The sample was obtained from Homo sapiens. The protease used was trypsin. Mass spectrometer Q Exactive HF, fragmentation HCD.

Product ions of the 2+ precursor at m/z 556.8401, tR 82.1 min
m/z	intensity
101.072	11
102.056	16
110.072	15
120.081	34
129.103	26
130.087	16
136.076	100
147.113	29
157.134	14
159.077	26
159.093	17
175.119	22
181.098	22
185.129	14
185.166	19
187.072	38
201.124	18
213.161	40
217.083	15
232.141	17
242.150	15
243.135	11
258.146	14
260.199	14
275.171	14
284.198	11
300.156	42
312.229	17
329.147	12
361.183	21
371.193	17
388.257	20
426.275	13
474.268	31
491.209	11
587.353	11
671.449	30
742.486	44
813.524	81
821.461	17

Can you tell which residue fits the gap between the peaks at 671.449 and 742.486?
The match is alanine (A): gap 71.037, residue mass 71.037.

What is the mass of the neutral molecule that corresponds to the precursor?
That works out to 1111.666 Da: (m/z − 1.00728) × 2.

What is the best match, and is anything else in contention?
1) DAIAALGLLQK (secure)

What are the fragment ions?
y(1) 147.113; y(2) 275.171; y(3) 388.257; y(6) 671.449; y(7) 742.486; y(8) 813.524; b(2) 187.072; b(3) 300.156; b(4) 371.193; y(1)-H2O 129.103; y(1)-NH3 130.087; y(2)-NH3 258.146; a(2) 159.077; ALG internal 242.150; LGL internal 284.198; imm Q 101.072